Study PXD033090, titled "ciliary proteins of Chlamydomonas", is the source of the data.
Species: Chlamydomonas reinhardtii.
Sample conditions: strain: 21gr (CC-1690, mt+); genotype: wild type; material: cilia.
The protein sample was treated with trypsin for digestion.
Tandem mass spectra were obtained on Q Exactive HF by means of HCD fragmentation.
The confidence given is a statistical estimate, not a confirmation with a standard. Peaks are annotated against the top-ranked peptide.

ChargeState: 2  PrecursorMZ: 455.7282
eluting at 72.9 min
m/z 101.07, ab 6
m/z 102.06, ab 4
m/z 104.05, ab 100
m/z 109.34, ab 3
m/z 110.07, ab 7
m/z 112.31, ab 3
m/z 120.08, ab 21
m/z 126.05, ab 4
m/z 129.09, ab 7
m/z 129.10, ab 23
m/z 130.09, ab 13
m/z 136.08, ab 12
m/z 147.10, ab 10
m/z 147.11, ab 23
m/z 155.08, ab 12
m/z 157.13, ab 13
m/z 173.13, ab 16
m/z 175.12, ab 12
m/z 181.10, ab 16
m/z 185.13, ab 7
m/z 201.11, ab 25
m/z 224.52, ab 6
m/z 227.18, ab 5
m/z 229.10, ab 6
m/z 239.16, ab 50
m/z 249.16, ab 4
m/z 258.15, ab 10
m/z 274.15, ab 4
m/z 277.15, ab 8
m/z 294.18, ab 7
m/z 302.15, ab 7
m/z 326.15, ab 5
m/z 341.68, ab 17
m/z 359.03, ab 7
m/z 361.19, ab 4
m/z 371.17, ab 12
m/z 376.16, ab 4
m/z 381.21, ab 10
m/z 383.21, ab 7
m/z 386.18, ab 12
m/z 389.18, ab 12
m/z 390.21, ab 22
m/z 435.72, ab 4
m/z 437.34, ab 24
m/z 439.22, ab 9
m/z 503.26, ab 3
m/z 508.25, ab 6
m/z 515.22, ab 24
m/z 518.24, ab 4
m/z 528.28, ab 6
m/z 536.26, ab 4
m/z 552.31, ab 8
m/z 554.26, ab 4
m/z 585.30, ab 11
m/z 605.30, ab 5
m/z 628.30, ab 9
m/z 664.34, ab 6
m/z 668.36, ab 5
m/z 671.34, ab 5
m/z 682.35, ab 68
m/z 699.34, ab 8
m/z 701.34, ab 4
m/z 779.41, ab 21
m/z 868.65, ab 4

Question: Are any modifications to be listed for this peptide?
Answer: None to report.

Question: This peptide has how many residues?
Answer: 8 residues in total.

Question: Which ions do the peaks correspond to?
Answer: 147.11 -> y1, 294.18 -> y2, 381.21 -> y3, 528.28 -> y4, 585.30 -> y5, 682.35 -> y6, 341.68 -> y6++, 779.41 -> y7, 390.21 -> y7++, 229.10 -> b2, 326.15 -> b3, 129.10 -> y1-H2O, 130.09 -> y1-NH3, 277.15 -> y2-NH3, 664.34 -> y6-H2O, 201.11 -> a2, 155.08 -> int. PG, 302.15 -> int. PGF, 389.18 -> int. PGFS, 104.05 -> imm(M), 120.08 -> imm(F)

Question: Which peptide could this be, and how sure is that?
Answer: MPPGFSFK
Est. probability: 99%

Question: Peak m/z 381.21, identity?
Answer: The identity of the m/z 381.21 peak is y3: the last 3 residues (SFK), charge 1+.

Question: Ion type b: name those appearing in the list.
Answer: b2 and b3.

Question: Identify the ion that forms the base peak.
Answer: m/z 104.05 is labelled imm(M), which refers to the immonium ion of methionine.

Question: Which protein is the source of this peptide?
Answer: Uncharacterized protein (CHLRE_08g358561v5, A0A2K3DGA2), residues 153 to 160.